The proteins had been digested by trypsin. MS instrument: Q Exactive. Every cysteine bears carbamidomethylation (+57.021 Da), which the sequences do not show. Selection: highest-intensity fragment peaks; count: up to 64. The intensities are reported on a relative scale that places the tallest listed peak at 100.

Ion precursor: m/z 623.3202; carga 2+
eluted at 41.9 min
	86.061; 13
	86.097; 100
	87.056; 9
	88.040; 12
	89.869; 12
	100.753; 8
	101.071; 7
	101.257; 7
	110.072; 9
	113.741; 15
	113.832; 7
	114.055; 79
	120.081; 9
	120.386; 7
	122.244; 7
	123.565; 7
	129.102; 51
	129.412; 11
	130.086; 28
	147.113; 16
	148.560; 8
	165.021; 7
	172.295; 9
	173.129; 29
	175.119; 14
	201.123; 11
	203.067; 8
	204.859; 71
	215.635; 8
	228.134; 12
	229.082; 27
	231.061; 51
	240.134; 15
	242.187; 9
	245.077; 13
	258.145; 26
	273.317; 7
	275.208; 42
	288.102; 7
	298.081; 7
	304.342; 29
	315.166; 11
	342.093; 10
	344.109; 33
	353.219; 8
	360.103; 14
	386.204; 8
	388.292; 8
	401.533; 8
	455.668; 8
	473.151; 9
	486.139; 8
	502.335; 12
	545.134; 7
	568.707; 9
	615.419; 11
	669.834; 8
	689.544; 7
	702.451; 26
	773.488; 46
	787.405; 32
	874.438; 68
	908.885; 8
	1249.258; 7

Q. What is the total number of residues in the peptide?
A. It contains 11 residues.

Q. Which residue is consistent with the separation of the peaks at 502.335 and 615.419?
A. Spacing 113.084 -> leucine or isoleucine (L/I), residue mass 113.084.

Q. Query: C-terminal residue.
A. K = lysine.

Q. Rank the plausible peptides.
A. [Acetyl]-ADDEASINIKK (almost certain)

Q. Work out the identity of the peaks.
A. a1 = 86.061, imm L/I = 86.097, imm N = 87.056, imm D = 88.040, b1 = 114.055, y1-18 = 129.102, y1-17 = 130.086, y1 = 147.113, b2 = 229.082, y2 = 275.208, int. SIN = 315.166, int. DDE-18 = 342.093, b3 = 344.109, int. DDE = 360.103, int. ASIN = 386.204, y3 = 388.292, b4 = 473.151, y4 = 502.335, y5 = 615.419, y6 = 702.451, y7 = 773.488

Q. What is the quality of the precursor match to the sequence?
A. From the calculated m/z, 623.3197, an error of +0.8 ppm follows.

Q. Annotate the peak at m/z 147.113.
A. The peak at m/z 147.113 is y1: the last residue (K), charge 1+.

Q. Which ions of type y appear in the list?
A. y1, y2, y3, y4, y5, y6 and y7.

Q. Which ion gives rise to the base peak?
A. The peak at m/z 86.097 is assigned to imm L/I, which represents the immonium ion of leucine or isoleucine.